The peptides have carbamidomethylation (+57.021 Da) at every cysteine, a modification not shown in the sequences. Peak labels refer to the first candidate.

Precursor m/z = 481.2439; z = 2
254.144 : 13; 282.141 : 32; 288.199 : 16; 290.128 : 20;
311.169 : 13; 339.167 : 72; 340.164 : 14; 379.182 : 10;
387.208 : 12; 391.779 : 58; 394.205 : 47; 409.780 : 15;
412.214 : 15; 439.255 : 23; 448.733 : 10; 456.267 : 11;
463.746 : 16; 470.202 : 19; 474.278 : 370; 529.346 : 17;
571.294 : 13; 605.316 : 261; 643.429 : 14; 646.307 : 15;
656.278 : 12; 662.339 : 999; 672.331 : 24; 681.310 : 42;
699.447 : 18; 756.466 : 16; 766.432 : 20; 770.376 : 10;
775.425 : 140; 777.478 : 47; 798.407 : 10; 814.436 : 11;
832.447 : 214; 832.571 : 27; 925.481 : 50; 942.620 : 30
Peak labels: 662.339 = y5, 474.278 = y3, 605.316 = y4, 832.447 = y7, 775.425 = y6, 339.167 = b4-H2O, 282.141 = b3-H2O, 470.202 = b5-H2O, 288.199 = y2, 656.278 = b6-H2O, 456.267 = y3-H2O
Top candidate: EGLGMWLR
Certainty: secure, 99%
Competing matches: none
Mods: none | Molecular formula: C43H68N12O11S | Error: -12.3 ppm | Bond coverage: 6 of 7 | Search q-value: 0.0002 | Protein: Spermatogenesis-associated protein 20-like TRX domain-containing protein (PDIGIT_LOCUS4104, A0A9W4XGR8) | Residues: 760-767 | Species: Periconia digitata | Neutral mass: 960.473 Da

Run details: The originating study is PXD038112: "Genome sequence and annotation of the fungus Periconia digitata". This one is from Periconia digitata. Experimental condition: strain: Y3 (CNCM I-4278); material: mycelium. Proteins were digested with trypsin. Measured on timsTOF Pro.